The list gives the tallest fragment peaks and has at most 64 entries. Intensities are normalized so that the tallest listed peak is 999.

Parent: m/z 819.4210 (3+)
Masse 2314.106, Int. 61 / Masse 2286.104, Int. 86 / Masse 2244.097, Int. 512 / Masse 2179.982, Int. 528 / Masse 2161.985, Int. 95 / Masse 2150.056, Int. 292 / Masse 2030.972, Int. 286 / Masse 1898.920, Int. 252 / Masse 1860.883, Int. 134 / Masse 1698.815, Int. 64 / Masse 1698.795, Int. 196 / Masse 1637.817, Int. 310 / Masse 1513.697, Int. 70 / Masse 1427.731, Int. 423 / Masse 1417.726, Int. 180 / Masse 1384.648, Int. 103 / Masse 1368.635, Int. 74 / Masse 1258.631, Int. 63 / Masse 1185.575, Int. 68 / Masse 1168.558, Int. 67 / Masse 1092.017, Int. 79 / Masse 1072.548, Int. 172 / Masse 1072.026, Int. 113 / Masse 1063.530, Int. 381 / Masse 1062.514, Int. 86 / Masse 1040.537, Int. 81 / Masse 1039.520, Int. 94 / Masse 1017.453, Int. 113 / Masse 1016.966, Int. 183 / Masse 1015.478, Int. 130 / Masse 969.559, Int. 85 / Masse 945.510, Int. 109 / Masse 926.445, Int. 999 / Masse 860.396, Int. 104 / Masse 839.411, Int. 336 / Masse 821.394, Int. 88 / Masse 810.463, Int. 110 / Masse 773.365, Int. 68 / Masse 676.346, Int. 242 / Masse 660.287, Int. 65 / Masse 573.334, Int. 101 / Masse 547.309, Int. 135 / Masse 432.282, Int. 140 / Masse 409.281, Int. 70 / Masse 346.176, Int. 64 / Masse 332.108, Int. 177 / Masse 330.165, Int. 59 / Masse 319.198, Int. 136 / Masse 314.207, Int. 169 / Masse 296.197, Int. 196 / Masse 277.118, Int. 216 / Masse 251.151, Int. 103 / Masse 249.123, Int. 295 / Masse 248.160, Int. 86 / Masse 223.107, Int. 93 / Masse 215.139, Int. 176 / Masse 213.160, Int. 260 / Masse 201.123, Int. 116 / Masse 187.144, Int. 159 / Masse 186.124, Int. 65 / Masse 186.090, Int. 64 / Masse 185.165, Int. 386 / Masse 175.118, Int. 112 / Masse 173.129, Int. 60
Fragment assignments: 173.129 = int. SI-CO; 185.165 = a_2; 186.124 = int. GK; 187.144 = int. LT-CO; 201.123 = int. SI; 213.160 = b_2; 215.139 = int. LT; 248.160 = y_2; 296.197 = b_3-H2O; 314.207 = b_3; 319.198 = y_3; 330.165 = y_6-NH3²⁺; 346.176 = int. TLM; 409.281 = b_4-H2O; 432.282 = y_4; 547.309 = y_5; 676.346 = y_6; 821.394 = y_14²⁺; 839.411 = y_7; 926.445 = y_8; 1015.478 = y_18²⁺; 1039.520 = y_9; 1072.026 = y_19²⁺; 1384.648 = y_12; 1417.726 = b_13; 1513.697 = y_13; 1698.815 = y_15; 1898.920 = y_17; 2244.097 = y_20
What it could be:
* VLTLMSIGKETDEISYEDLATK, 99%
Modifications: none
Protein match: Eukaryotic translation initiation factor 3 subunit M (v1g192238, A7SPX9)
Residues: 281-302
Organism: Nematostella vectensis
Observed mass: 2455.241 Da

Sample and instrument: The analysed material came from Nematostella vectensis. Proteins were subjected to digestion with trypsin. The mass spectrometer used for acquisition was Q Exactive. Where isotope peaks gave a fragment's charge, it was converted to its singly charged m/z.